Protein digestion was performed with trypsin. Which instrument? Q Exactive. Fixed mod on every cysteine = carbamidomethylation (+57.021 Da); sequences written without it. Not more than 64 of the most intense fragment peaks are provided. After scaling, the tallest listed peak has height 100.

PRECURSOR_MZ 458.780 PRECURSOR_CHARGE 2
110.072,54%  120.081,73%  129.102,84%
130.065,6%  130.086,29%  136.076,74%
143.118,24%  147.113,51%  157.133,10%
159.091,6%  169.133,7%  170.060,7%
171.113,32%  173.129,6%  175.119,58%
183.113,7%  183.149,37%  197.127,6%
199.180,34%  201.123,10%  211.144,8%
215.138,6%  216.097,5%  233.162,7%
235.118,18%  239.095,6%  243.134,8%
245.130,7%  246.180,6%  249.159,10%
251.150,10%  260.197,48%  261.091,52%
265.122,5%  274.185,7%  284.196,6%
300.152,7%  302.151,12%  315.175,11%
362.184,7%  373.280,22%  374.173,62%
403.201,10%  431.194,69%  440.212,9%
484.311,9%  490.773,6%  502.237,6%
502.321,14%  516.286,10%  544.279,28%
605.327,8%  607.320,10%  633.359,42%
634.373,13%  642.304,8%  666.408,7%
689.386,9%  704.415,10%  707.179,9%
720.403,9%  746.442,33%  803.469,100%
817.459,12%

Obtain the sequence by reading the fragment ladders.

From precursor m/z 458.780 and charge 2+, the neutral mass comes to 915.545 Da.

y ions in order from the C-terminus, measured from water plus a proton (19.018):
y1 147.113: +128.095 = K
y2 260.197: +113.084 = L/I
y3 373.280: +113.083 = L/I
y4 502.321: +129.041 = E
y5 633.359: +131.038 = M
y6 746.442: +113.083 = L/I
y7 803.469: +57.027 = G
From the last y ion to the whole peptide (MH+): 113.08 = L/I

Reading from the N-terminal end, the b series starts at a proton (1.007):
b2 171.113: +170.106 = a gap that could be A + V, or G + L/I
b3 284.196: +113.083 = L/I
b5 544.279: +260.083 = a gap that could be E + M
Step from the last b ion to MH+ less water: 354.26 = a gap of unknown composition

The matched peptide reads LGLMEIIK and has a calculated mass of 915.546 Da. Note that the steps do not separate L from I.

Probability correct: 0.99
Annotated peaks: y1-H2O = 129.102 | y1-NH3 = 130.086 | a2 = 143.118 | y1 = 147.113 | b2 = 171.113 | y2 = 260.197 | b3 = 284.196 | internal-GLM = 302.151 | y3 = 373.280 | internal-LME = 374.173 | internal-GLME = 431.194 | y4-H2O = 484.311 | y4 = 502.321 | a5 = 516.286 | b5 = 544.279 | y5 = 633.359 | y6 = 746.442 | y7 = 803.469